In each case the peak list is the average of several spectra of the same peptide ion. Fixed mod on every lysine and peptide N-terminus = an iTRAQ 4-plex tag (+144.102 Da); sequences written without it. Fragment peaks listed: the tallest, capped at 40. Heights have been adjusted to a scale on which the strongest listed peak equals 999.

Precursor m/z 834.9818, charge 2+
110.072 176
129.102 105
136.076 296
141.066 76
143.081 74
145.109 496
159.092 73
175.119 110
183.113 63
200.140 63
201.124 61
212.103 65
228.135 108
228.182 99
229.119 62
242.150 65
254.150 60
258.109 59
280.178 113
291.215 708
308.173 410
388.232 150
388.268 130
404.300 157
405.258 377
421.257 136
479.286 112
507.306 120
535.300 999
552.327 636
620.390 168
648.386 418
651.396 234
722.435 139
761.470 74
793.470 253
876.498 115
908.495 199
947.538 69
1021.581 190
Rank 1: YINIIDAAVFNK
Estimated confidence: very high
PTMs: only the fixed ones | Chemical formula: C73[13C]6H125N17[15N]2O20 | Intensity explained: 85%
Assigned peaks:
110.072 176 unknown
129.102 105 unknown
136.076 296 Y immonium
141.066 76 unknown
143.081 74 int(AA)
145.109 496 intact tag
159.092 73 unknown
175.119 110 unknown
183.113 63 unknown
200.140 63 int(IN-28)
201.124 61 int(ID-28)
212.103 65 unknown
228.135 108 int(IN)
228.182 99 unknown
229.119 62 int(ID)
242.150 65 int(AAV)
254.150 60 unknown
258.109 59 int(DAA)
280.178 113 a1
291.215 708 y1
308.173 410 b1
388.232 150 y2-17
388.268 130 unknown
404.300 157 unknown
405.258 377 y2
421.257 136 b2
479.286 112 unknown
507.306 120 a3
535.300 999 b3
552.327 636 y3
620.390 168 a4
648.386 418 b4
651.396 234 y4
722.435 139 y5
761.470 74 b5
793.470 253 y6
876.498 115 b6
908.495 199 y7
947.538 69 b7
1021.581 190 y8

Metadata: The sample analysed here came from Plasmodium falciparum. The method of fragmentation was HCD.